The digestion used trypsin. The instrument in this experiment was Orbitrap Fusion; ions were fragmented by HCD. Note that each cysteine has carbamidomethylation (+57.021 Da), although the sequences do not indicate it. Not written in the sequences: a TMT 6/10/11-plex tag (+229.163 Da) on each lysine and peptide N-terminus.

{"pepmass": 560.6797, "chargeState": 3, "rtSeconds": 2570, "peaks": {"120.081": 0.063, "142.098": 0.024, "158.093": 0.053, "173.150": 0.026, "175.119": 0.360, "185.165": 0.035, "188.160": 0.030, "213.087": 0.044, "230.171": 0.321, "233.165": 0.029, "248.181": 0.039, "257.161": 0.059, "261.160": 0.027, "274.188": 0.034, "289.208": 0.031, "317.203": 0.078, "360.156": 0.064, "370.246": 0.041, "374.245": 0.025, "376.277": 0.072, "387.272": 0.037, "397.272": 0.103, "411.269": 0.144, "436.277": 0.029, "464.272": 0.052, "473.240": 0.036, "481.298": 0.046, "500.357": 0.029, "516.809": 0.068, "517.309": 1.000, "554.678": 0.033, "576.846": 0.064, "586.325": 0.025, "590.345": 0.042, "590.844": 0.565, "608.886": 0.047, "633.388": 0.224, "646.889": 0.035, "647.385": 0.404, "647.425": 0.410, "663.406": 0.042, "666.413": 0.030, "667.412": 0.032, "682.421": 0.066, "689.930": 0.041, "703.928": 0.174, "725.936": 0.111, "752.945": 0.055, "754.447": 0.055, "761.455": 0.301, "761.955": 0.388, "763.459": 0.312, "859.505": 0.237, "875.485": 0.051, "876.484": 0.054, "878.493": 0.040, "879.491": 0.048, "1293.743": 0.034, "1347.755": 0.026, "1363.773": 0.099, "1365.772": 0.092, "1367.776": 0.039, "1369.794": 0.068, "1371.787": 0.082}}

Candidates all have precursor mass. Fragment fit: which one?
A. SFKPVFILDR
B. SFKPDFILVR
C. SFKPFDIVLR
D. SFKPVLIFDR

Candidate B: SFKPDFILVR. Per candidate, the matched b and y ions number 7 for A, 15 for B, 12 for C and 7 for D.

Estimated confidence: 99%
Fragment annotation: immonium F = 120.08, y1-NH3 = 158.09, y1 = 175.12, internal PD = 213.09, intact tag = 230.17, internal FI-CO = 233.17, y2-NH3 = 257.16, internal FI = 261.16, y2 = 274.19, a1 = 289.21, b1 = 317.20, internal PDF = 360.16, y3-NH3 = 370.25, internal FIL = 374.25, y3 = 387.27, b3 2+ = 411.27, a2 = 436.28, b2 = 464.27, internal PDFI = 473.24, y4 = 500.36, b5 2+ = 517.31, prec-H2O 3+ = 554.68, internal PDFIL = 586.33, b6 2+ = 590.84, y8 2+ = 608.89, b7 2+ = 647.39, y5 = 647.43, y9 2+ = 682.42, b8 2+ = 703.93, y7 = 859.51